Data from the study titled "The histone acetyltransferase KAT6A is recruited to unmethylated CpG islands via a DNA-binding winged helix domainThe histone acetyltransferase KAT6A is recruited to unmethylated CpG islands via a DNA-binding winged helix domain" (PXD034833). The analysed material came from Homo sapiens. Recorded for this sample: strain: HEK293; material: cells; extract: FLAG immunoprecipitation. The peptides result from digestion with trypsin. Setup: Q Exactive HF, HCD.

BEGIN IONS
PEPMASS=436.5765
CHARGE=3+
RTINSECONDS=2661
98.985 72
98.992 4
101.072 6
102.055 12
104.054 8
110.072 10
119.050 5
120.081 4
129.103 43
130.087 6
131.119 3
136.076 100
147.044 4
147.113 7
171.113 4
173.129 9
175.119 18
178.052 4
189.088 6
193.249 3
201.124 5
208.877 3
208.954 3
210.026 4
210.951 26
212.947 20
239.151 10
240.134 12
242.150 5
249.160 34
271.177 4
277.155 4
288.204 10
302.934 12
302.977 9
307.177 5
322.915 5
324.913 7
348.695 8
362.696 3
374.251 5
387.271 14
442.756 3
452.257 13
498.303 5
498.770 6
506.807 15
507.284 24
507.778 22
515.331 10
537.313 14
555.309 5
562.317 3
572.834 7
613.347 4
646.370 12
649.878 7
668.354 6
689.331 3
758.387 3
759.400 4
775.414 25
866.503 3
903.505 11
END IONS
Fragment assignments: 101.072 imm. Q, 102.055 imm. E, 104.054 imm. M, 136.076 imm. Y, 175.119 y1, 242.150 internal LQ, 249.160 a2, 271.177 y2-NH3, 277.155 b2, 288.204 y2, 387.271 y3, 452.257 y7^2, 498.303 y4-NH3, 507.284 y8-H2O^2, 507.778 y8-NH3^2, 515.331 y4, 572.834 y9^2, 646.370 y5, 758.387 y6-NH3, 775.414 y6, 903.505 y7
What it could be: {"YLQKEMQVIR": "99%"}
Modifications: none
Monoisotopic mass: 1306.7067 Da
Matched intensity: 47%
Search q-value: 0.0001
Observed mass: 1306.708 Da
Residues the ladder does not order: none